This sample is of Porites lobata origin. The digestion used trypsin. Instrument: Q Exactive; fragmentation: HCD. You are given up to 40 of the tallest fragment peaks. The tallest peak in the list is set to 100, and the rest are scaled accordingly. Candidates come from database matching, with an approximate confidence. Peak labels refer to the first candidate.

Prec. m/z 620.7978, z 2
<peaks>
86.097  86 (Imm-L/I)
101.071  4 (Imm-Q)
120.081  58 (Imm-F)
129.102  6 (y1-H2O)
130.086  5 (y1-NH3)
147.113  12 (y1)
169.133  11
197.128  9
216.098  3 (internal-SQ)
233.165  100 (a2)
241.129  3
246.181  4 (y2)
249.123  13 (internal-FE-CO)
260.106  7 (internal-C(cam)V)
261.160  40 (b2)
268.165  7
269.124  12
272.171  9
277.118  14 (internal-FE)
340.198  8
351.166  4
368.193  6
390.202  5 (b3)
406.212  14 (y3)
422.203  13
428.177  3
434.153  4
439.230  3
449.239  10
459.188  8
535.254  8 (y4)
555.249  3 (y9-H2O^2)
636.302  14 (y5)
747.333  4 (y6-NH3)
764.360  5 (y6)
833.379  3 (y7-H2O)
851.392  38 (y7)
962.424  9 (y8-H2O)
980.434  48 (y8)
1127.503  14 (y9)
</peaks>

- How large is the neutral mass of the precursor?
  1239.581 Da, which is the difference m/z − 1.00728 multiplied by 2.

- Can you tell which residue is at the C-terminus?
  Lysine (K).

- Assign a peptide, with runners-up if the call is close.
  * IFESQTEC(cam)VK (confidence 0.99)

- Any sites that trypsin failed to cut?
  Zero.

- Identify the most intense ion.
  Ion a2 is the peak at m/z 233.165: the first 2 residues (IF), charge 1+, minus CO.